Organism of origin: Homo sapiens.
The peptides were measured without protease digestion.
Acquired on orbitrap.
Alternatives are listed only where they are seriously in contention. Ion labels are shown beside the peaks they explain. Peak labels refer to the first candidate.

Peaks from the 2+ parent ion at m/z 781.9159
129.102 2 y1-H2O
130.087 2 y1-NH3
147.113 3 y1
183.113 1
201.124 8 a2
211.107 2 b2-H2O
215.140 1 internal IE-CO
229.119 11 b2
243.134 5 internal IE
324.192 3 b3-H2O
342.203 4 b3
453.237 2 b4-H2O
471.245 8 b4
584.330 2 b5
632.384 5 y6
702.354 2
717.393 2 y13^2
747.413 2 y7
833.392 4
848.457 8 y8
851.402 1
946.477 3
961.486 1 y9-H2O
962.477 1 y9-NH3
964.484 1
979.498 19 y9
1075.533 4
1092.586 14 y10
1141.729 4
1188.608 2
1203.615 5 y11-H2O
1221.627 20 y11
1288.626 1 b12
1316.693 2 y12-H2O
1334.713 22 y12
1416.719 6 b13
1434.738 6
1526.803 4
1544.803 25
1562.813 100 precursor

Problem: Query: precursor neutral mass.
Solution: Result 1561.817 Da; calc: (m/z − 1.00728) × 2.

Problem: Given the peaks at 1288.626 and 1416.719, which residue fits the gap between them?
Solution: The gap amounts to 128.093; the matching residue is lysine (K) at residue mass 128.095.

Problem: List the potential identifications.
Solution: EVIEIMTDRGSGKK
Reliability: 0.99

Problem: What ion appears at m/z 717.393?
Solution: m/z 717.393 represents y13^2, namely the last 13 residues (VIEIMTDRGSGKK), charge 2+.

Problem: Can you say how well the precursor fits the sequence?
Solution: +2.5 ppm, based on a calculated m/z of 781.9140.

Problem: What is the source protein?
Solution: Heterogeneous nuclear ribonucleoprotein A1 (HNRNPA1, P09651), residues 132 to 145 (not unique: other genes encoding it, 2).